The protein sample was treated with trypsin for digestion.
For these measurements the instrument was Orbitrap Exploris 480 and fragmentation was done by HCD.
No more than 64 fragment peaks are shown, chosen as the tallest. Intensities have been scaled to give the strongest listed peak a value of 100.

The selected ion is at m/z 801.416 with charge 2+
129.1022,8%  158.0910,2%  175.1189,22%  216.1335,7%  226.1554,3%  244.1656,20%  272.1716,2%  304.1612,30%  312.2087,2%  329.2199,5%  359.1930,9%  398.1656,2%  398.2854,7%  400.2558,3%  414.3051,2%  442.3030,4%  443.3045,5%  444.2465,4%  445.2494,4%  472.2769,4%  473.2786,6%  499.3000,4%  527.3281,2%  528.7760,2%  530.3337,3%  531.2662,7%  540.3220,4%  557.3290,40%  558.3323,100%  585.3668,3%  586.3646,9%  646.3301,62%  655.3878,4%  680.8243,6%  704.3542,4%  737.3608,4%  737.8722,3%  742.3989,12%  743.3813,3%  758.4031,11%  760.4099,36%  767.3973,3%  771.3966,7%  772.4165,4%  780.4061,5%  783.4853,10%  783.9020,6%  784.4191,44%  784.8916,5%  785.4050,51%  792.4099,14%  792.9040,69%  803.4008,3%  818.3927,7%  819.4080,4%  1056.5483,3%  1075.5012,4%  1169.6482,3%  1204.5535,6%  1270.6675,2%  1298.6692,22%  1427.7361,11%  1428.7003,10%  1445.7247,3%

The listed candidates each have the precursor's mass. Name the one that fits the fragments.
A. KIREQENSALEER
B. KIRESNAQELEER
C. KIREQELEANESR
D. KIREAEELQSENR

Select A (KIREQENSALEER).

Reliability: 99%
Interpreted peaks: y_1 (175.1189), y_2 (304.1612), y_6 (704.3542), y_7 (818.3927), y_9 (1075.5012), y_10 (1204.5535), y_11 2+ (680.8243), y_12 2+ (737.3608), b_3 (398.2854), b_4 (527.3281), b_5 (655.3878), b_6 (784.4191), b_9 (1056.5483), b_9 2+ (528.7760), b_10 (1169.6482), b_11 (1298.6692), b_12 (1427.7361), y_1-NH3 (158.0910), b_6-NH3 (767.3973), a_11 (1270.6675), prec-H2O 2+ (792.4099), prec-NH3 2+ (792.9040)